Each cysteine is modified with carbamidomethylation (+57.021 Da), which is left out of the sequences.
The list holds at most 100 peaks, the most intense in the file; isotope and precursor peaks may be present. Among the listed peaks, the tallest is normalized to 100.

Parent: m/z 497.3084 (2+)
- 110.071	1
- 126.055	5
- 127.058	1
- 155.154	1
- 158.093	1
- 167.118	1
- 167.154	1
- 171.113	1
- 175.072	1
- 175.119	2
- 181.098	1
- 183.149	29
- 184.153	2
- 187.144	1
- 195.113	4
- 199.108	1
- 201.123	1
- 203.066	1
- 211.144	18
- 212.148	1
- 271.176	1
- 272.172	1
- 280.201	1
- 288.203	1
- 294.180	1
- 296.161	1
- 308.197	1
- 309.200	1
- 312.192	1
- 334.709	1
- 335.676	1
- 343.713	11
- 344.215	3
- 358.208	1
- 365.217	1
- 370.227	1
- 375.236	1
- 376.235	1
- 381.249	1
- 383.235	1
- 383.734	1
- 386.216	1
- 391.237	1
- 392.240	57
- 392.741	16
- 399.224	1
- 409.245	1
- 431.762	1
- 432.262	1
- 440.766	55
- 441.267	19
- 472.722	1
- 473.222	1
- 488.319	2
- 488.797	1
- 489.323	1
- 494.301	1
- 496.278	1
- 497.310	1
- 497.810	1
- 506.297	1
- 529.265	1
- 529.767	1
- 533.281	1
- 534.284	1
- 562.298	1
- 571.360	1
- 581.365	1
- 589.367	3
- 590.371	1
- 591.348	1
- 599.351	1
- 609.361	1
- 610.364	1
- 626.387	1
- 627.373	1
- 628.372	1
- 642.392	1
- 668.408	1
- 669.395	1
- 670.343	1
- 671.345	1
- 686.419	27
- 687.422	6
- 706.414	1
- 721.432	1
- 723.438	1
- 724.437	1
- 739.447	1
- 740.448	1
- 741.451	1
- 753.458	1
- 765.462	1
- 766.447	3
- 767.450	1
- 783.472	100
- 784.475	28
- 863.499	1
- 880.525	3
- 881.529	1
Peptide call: LPPPTISLR - very high
Modifications: none; Calculated mass: 992.6019 Da; Error: +0.4 ppm; Measured neutral mass: 992.602 Da; Order not shown by the fragments: none
Marked peaks: 175.12: y1, 288.20: y2, 375.24: y3, 488.32: y4, 589.37: y5, 686.42: y6, 343.71: y6²⁺, 783.47: y7, 392.24: y7²⁺, 880.53: y8, 440.77: y8²⁺, 211.14: b2, 308.20: b3, 506.30: b5, 706.41: b7, 158.09: y1-NH3, 271.18: y2-NH3, 358.21: y3-NH3, 571.36: y5-H2O, 668.41: y6-H2O, 669.40: y6-NH3, 334.71: y6-H2O²⁺, 765.46: y7-H2O, 766.45: y7-NH3, 383.24: y7-H2O²⁺, 863.50: y8-NH3, 431.76: y8-H2O²⁺, 183.15: a2, 280.20: a3, 488.80: p-NH3²⁺, 497.31: p²⁺, 167.12: PP-CO internal, 171.11: PT-CO internal, 181.10: PT-H2O internal, 195.11: PP internal, 199.11: PT internal, 201.12: IS internal, 294.18: PTI-H2O internal, 296.16: PPT internal, 312.19: PTI internal, 399.22: PTIS internal, 409.25: PPTI internal, 496.28: PPTIS internal, 609.36: PPTISL internal, 184.15: a2 isotope, 212.15: b2 isotope, 309.20: b3 isotope, 344.22: y6²⁺ isotope, 383.73: y7-H2O²⁺ isotope, 392.74: y7²⁺ isotope, 432.26: y8-H2O²⁺ isotope, 441.27: y8²⁺ isotope, 489.32: y4 isotope, 497.81: p²⁺ isotope, 590.37: y5 isotope, 610.36: PPTISL internal isotope, 687.42: y6 isotope, 767.45: y7-NH3 isotope, 784.48: y7 isotope, 881.53: y8 isotope

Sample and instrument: Sample conditions: run type: standard. The fragments were produced by HCD. Source: synthetic peptides.